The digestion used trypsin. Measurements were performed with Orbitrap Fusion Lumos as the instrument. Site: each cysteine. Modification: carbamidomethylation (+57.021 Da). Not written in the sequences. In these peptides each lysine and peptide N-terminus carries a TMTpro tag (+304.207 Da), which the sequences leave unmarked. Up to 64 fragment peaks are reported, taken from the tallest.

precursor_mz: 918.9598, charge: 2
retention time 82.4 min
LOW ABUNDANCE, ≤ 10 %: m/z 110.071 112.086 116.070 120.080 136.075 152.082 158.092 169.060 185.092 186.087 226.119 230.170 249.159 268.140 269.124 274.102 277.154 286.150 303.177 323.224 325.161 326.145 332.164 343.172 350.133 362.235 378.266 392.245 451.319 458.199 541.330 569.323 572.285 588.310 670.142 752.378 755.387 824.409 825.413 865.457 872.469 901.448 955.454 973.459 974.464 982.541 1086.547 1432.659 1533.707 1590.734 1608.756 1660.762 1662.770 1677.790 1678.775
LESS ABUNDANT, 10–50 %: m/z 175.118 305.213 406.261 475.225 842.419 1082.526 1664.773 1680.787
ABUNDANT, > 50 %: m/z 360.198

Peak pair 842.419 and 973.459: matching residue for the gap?
Spacing 131.040 -> methionine (M), residue mass 131.040.

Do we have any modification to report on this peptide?
None to report.

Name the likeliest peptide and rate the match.
TYGESMLYLDGQR (prob. 99%)

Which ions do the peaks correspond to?
112.09 [imm. R-NH3] | 136.08 [imm. Y] | 158.09 [y1-NH3] | 175.12 [y1] | 186.09 [internal GQ] | 249.16 [internal LY-CO] | 274.10 [internal GES] | 277.15 [internal LY] | 286.15 [y2-NH3] | 303.18 [y2] | 305.21 [cleaved tag] | 332.16 [internal SML] | 343.17 [y3-NH3] | 350.13 [internal YGE] | 360.20 [y3] | 378.27 [a1] | 406.26 [b1] | 458.20 [y4-NH3] | 475.23 [y4] | 541.33 [a2] | 569.32 [b2] | 588.31 [y5] | 755.39 [b4] | 824.41 [b5-H2O] | 842.42 [b5] | 955.45 [b6-H2O] | 973.46 [b6] | 974.46 [b6 M+1] | 1082.53 [y9] | 1086.55 [b7]

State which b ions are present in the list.
b1, b2, b4, b5, b6 and b7.

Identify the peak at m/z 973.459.
For m/z 973.459, the assignment is b6: the first 6 residues (TYGESM), charge 1+.

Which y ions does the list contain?
y1, y2, y3, y4, y5 and y9.